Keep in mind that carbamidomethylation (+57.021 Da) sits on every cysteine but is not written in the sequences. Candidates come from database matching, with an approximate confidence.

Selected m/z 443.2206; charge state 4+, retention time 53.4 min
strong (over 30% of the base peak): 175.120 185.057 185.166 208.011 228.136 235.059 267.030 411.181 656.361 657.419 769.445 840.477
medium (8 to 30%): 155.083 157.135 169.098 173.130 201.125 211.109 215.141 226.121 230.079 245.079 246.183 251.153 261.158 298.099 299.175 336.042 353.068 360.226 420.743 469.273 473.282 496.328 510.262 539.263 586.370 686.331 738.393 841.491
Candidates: {"DNSKDESGPALCHLVK": "90%"}
Precursor mass error: +6.7 ppm; Precursor neutral mass: 1768.853 Da; Order not shown by the fragments: D1-N2, S3-G8, H13-L14, V15-K16
Interpreted peaks:
GPA internal 226.121
b2 230.079
y2 246.183
LCH internal 411.181
y7++ 420.743
y8++ 469.273
y4 496.328
y5 656.361
y6 769.445
y7 840.477

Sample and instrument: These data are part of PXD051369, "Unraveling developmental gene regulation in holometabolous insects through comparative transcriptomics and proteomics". Derived from Bombyx mori. Conditions of this sample: material: whole animal; time: egg, freshly laid (white); stage: egg. Enzyme used for proteolysis: trypsin. The instrument was Orbitrap Exploris 480, and the fragmentation method was HCD.